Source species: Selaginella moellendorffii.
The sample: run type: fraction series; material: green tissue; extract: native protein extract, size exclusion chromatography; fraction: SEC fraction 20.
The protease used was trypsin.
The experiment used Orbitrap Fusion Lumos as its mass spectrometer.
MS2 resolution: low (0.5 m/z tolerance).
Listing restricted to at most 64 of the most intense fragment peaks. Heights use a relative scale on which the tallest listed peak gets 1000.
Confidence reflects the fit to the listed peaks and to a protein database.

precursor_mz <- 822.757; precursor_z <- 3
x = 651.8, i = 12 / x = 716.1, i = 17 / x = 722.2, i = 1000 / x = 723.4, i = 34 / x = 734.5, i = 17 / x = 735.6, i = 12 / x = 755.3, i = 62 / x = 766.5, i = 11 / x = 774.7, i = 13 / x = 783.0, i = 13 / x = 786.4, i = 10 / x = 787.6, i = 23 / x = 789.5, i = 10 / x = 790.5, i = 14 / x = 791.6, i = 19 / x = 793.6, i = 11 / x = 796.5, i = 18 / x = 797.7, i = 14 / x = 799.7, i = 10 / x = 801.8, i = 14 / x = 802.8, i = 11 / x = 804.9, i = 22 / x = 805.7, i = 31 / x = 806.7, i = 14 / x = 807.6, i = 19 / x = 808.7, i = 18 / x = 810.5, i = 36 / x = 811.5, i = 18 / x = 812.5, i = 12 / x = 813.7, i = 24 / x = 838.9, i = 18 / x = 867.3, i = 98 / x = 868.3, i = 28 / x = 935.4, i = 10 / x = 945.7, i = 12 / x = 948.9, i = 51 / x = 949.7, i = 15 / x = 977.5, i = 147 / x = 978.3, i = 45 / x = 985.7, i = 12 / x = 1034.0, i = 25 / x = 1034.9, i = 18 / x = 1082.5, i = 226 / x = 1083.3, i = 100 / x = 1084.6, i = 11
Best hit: FGVPLGYGGPHAAFLATSQEYKR [0.90]
Chemical formula: C115H168N30O31
Backbone bonds with an ion: 3 of 22
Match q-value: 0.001
Identified fragments: y6 at 810.5, y16^2 at 867.3, y18^2 at 977.5, y6 M+1 at 811.5